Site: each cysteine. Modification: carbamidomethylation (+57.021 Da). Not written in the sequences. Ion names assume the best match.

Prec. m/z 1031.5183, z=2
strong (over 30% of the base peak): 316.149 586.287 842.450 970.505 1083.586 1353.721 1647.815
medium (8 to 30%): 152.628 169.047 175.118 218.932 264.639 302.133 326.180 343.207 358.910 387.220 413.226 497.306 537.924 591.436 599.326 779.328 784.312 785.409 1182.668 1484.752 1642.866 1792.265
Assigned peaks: 175.118 y1 +R, 343.207 y3 +PA, 599.326 y6 +GQA, 842.450 y9 +GSV, 970.505 y10 +Q, 1083.586 y11 +L, 1182.668 y12 +V, 1353.721 y14 +GN, 1484.752 y15 +M, 1647.815 y16 +Y, 316.149 b3 +ISD, 326.180 y3-NH3, 302.133 int(SDV)
First choice: ISDVYMGNVLQGSVGQAPAR
Estimated probability: 0.99
Mods: none; Chemical formula: C88H144N26O29S; Calculated monoisotopic mass: 2061.0313 Da; Explained intensity: 65%; Organism: Madurella mycetomatis; Order taken from the database: I1-D3, G7-N8, G12-V14, G15-A17, P18-A19

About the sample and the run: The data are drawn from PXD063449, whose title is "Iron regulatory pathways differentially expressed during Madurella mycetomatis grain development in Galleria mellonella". Sample organism: Madurella mycetomatis. Sample conditions: strain: MM55; material: mycelia; treatment: iron limitation; time: 7 days; medium: iron-deplete yeast nitrogen base with glucose and glutamine, pH 6.5; extract: SDS lysate, FASP tryptic digest. Digested with trypsin. Which instrument and fragmentation? Q Exactive and HCD.